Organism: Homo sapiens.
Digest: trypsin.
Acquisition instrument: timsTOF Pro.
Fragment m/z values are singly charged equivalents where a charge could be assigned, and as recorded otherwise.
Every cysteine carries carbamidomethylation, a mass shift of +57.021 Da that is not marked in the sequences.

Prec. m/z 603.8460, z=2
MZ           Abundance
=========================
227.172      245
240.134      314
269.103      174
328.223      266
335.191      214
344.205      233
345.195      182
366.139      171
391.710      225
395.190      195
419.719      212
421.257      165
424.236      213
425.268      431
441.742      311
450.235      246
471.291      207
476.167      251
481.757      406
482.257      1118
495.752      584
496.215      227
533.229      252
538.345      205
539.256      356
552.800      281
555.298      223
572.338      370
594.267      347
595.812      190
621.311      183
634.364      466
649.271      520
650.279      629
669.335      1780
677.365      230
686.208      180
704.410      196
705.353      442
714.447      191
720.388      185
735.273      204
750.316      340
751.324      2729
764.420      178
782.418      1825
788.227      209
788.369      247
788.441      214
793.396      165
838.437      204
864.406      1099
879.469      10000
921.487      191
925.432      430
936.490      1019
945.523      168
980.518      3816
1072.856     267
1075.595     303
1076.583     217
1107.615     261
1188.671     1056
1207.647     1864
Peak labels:
- y5, 669.335
- y6 2+, 391.710
- y7, 879.469
- y8, 980.518
- b2, 227.172
- b3, 328.223
- b4, 425.268
- b7, 782.418
- y8-H2O 2+, 481.757
- y8-NH3 2+, 482.257
- y9-H2O, 1075.595
- y9-NH3, 1076.583
- b7-H2O, 764.420
- PLDEHL internal, 705.353
Suggested sequence: IITPLDEHLR
ID confidence: confident
PTMs: none | Formula: C54H91N15O16 | Calculated mass: 1205.6768 Da | Precursor error: +0.5 ppm | Intensity explained: 52% | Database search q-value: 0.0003 | From protein: SH3 domain-containing protein 19 (SH3D19, Q5HYK7) | Taxon: Homo sapiens | Measured neutral mass: 1205.677 Da | Order not fixed by the main ion series: D6-E7, H8-R10